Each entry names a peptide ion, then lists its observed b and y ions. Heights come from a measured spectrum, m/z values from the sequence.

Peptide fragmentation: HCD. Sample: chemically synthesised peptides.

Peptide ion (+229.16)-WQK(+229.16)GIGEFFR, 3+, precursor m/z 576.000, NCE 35
175.119;0.47 (y1)
322.187;0.03 (y2)
416.250;0.14 (b1)
451.287;0.14 (b3++)
469.256;0.23 (y3)
479.797;0.15 (b4++)
536.339;0.22 (b5++)
544.308;0.07 (b2)
564.850;0.19 (b6++)
591.845;0.16 (y8++)
598.298;0.02 (y4)
629.371;1.00 (b7++)
655.320;0.13 (y5)
655.875;0.32 (y9++)
702.906;0.53 (b8++)
768.404;0.04 (y6)
776.440;0.27 (b9++)
825.425;0.09 (y7)

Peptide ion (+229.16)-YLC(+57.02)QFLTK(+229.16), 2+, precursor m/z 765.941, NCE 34
376.276;0.62 (y1)
393.234;1.00 (b1)
477.323;0.60 (y2)
506.318;0.52 (b2)
590.407;0.35 (y3)
666.348;0.24 (b3)
737.476;0.33 (y4)
794.407;0.25 (b4)
865.534;0.14 (y5)
941.475;0.19 (b5)
1025.565;0.24 (y6)
1054.559;0.15 (b6)
1138.649;0.20 (y7)
1155.607;0.07 (b7)

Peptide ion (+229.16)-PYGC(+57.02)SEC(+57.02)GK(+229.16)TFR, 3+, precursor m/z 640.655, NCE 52
175.119;1.00 (y1)
322.187;0.23 (y2)
327.223;0.06 (b1)
419.261;0.02 (y5++)
423.235;0.11 (y3)
490.286;0.42 (b2)
499.276;0.02 (y6++)
547.308;0.35 (b3)
707.338;0.13 (b4)
794.370;0.06 (b5)
837.514;0.03 (y5)
923.413;0.04 (b6)
997.545;0.03 (y6)
1213.620;0.02 (y8)
1430.672;0.02 (y10)

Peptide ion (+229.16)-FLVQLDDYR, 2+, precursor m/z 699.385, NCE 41
175.119;0.26 (y1)
338.182;1.00 (y2)
377.239;0.33 (b1)
453.209;0.12 (y3)
490.323;0.33 (b2)
568.236;0.02 (y4)
589.391;0.21 (b3)
681.320;0.02 (y5)
717.450;0.12 (b4)
809.379;0.02 (y6)
830.534;0.01 (b5)
908.447;0.04 (y7)
945.561;0.04 (b6)
1021.531;0.03 (y8)
1060.588;0.06 (b7)

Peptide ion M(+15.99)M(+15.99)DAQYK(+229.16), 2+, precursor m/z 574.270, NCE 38
295.078;0.23 (b2)
376.276;0.75 (y1)
410.105;0.23 (b3)
481.142;0.12 (b4)
539.339;1.00 (y2)
667.398;0.53 (y3)
738.435;0.36 (y4)
853.462;0.38 (y5)